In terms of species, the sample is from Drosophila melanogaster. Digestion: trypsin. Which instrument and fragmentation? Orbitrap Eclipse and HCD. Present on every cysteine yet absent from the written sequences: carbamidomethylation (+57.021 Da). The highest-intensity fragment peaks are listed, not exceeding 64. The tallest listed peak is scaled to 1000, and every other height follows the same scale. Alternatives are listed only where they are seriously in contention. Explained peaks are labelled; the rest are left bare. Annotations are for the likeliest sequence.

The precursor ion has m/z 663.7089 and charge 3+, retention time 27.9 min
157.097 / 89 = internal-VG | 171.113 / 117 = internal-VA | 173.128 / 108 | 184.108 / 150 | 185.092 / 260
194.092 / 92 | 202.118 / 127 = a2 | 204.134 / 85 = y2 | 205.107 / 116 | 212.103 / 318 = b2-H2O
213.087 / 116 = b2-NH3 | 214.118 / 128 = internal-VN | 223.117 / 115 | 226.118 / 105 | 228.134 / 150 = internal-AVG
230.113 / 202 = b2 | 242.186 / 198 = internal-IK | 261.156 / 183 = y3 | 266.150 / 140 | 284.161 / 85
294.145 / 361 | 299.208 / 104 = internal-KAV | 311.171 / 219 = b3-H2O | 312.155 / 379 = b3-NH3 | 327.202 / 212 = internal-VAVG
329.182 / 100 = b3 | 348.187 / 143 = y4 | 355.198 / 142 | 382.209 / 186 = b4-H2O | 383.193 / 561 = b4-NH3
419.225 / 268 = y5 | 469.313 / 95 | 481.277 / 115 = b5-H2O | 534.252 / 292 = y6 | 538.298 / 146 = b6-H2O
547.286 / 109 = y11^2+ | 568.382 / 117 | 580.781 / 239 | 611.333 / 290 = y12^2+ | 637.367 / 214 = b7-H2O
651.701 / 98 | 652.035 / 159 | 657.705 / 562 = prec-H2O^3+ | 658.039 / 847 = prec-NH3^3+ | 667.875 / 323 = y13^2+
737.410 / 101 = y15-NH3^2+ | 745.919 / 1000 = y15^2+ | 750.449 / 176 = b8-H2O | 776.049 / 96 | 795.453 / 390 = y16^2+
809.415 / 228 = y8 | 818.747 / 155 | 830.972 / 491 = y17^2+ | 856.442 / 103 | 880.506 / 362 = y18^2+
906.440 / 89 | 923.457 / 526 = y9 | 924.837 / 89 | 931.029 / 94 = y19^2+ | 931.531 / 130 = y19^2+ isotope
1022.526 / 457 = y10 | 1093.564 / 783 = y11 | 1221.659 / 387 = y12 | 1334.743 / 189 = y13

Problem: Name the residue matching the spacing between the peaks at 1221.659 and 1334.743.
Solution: Measured gap 113.084 versus residue mass 113.084: a match to leucine or isoleucine (L/I).

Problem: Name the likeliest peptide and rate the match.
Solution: QTVAVGVIKAVNFKDASGGK
Match probability: 99%
Other contenders: n/a